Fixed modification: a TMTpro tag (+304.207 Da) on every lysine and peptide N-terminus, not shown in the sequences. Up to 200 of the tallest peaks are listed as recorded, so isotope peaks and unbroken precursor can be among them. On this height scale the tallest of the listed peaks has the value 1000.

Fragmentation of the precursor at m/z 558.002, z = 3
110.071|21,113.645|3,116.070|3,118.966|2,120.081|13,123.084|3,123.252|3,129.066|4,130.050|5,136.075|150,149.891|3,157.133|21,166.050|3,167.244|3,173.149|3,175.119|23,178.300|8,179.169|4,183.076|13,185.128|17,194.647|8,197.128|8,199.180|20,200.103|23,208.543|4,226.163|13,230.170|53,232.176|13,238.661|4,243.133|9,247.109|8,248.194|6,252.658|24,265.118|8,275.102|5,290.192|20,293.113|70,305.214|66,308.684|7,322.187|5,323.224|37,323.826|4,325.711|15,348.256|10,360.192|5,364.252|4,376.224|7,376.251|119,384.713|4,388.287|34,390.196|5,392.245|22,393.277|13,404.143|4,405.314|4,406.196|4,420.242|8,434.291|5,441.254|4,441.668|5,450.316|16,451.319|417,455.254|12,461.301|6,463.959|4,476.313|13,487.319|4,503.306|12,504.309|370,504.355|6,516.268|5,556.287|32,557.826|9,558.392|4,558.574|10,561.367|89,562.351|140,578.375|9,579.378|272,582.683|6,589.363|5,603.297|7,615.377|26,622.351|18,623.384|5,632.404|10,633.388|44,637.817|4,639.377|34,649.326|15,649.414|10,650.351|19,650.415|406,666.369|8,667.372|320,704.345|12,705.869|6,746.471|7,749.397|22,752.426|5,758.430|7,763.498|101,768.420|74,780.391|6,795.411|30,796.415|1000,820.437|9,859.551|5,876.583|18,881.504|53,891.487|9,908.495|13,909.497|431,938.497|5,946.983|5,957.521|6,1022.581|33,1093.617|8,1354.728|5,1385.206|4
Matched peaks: y1 = 451.319, y1^2 = 226.163, y2 = 579.378, y2^2 = 290.192, y3 = 650.415, y3^2 = 325.711, y4 = 763.498, y5 = 876.583, b1 = 376.251, b2 = 504.309, b3 = 667.372, b4 = 796.415, b5 = 909.497, b6 = 1022.581, b7 = 1093.617, y1-17 = 434.291, y2-18 = 561.367, y2-17 = 562.351, y3-18 = 632.404, y3-17 = 633.388, y4-17 = 746.471, y5-17 = 859.551, b3-17 = 650.351, b5-18 = 891.487, a1 = 348.256, a2 = 476.313, a3 = 639.377, a4 = 768.420, a5 = 881.504, int. IA-28 = 157.133, int. IA = 185.128, int. AQ = 200.103, int. EL = 243.133, int. YE-28 = 265.118, int. YE-18 = 275.102, int. YE = 293.113, int. YEL = 406.196, imm Y = 136.075, intact tag = 305.214
Matches:
1. AQYELIAQK - possible, 50%
2. AQYEIIAQK - possible, 50%

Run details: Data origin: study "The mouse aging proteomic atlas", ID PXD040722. Organism(s): Mus musculus. Conditions of this sample: strain: C57BL/6J; genotype: wild type; mixed in run: ages 6, 15, 24 and 30 months. Proteolysis: trypsin. MS instrument: Orbitrap Fusion Lumos.